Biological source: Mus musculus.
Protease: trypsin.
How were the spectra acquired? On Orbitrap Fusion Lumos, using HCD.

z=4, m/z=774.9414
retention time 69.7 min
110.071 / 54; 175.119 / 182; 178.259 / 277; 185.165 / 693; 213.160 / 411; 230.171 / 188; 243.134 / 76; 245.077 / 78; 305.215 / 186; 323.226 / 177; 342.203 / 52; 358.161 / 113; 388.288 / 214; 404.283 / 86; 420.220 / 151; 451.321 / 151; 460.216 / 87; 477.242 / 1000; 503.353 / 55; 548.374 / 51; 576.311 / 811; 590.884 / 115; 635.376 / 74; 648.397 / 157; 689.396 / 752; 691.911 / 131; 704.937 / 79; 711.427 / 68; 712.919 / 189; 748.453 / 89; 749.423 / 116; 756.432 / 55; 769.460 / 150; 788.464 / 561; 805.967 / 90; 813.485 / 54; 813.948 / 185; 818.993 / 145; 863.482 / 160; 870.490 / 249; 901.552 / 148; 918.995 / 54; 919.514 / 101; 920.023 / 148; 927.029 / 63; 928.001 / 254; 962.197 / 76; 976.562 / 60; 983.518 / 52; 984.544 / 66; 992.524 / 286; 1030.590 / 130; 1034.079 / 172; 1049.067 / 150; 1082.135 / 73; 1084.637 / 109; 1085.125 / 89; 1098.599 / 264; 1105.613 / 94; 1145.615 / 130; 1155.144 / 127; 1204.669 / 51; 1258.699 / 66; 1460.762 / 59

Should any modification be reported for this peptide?
Yes. What should be reported: a TMTpro tag on K8 and a TMTpro tag on K9.

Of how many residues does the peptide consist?
Residues: 23.

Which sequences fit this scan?
VLEDSDLK[TMTpro]K[TMTpro]SDIDEIVLVGGSTR 0.99

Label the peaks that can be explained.
| m/z | ion |
|---|---|
| 175.12 | y1 |
| 420.22 | y4 |
| 477.24 | y5 |
| 576.31 | y6 |
| 689.40 | y7 |
| 788.46 | y8 |
| 901.55 | y9 |
| 1030.59 | y10 |
| 1145.62 | y11 |
| 1258.70 | y12 |
| 1460.76 | y14 |
| 813.49 | y17+++ |
| 962.20 | y21+++ |
| 213.16 | b2 |
| 342.20 | b3 |
| 1204.67 | b8 |
| 818.99 | b9++ |
| 920.02 | b11++ |
| 976.56 | b12++ |
| 1034.08 | b13++ |
| 1098.60 | b14++ |
| 1155.14 | b15++ |
| 460.22 | y5-NH3 |
| 185.17 | a2 |
| 243.13 | int. LE |
| 245.08 | int. ED |
| 358.16 | int. LED |
| 748.45 | int. SDLK[TMTpro] |
| 305.22 | intact tag |

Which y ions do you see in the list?
y1, y4, y5, y6, y7, y8, y9, y10, y11, y12, y14, y17 and y21.

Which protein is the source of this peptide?
Endoplasmic reticulum chaperone BiP (Hspa5, P20029), residues 346 to 368.

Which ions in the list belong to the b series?
b2, b3, b8, b9, b11, b12, b13, b14 and b15.